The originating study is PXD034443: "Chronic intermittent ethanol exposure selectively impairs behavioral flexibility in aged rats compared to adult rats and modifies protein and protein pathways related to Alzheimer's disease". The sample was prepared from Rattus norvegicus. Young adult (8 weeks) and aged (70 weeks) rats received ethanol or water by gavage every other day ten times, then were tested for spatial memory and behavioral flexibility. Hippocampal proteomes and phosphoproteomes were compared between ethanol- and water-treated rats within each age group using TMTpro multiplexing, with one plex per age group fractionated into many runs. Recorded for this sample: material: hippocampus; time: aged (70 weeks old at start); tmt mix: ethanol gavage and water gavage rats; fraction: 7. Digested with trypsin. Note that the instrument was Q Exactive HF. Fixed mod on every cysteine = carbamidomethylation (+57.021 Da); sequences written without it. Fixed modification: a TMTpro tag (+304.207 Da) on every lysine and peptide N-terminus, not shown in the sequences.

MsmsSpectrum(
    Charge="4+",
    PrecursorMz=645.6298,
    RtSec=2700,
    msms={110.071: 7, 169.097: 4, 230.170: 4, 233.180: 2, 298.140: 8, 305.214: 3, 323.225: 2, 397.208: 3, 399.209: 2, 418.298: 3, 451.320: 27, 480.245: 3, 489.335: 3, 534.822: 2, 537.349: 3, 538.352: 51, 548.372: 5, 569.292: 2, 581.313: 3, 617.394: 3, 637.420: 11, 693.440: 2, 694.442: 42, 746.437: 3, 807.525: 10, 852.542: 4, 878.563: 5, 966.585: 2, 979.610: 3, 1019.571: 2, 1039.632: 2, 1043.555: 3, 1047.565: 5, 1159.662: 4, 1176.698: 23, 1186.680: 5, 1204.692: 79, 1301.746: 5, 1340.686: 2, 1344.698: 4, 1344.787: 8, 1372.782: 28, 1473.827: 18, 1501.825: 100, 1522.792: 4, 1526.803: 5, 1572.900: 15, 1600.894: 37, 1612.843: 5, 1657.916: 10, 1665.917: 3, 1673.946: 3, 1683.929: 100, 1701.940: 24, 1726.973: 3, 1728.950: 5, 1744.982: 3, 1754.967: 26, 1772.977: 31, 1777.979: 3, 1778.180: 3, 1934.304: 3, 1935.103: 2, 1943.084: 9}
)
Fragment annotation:
110.07	imm. H
169.10	int PA
298.14	int PAE
305.21	whole tag
397.21	int PAEV
451.32	y1
538.35	y2
569.29	int PAEVTA
637.42	y3
694.44	y4
807.53	y5
852.54	b2
878.56	y6
966.59	b3
979.61	y7
1176.70	a5
1186.68	b5-H2O
1204.69	b5
1301.75	b6
1344.79	a7
1372.78	b7
1473.83	a8
1501.83	b8
1572.90	a9
1600.89	b9
1673.95	a10
1683.93	b10-H2O
1701.94	b10
1744.98	a11
1754.97	b11-H2O
1772.98	b11
1943.08	b13
Interpretation: KDNTHPAEVTALGVSK (confidence 0.99)
Modifications: only the fixed ones; Mass error: +0.0 ppm; Bonds covered: 13 of 15; Neutral mass: 2578.490 Da; Order taken from the database: K1-D2, T4-H5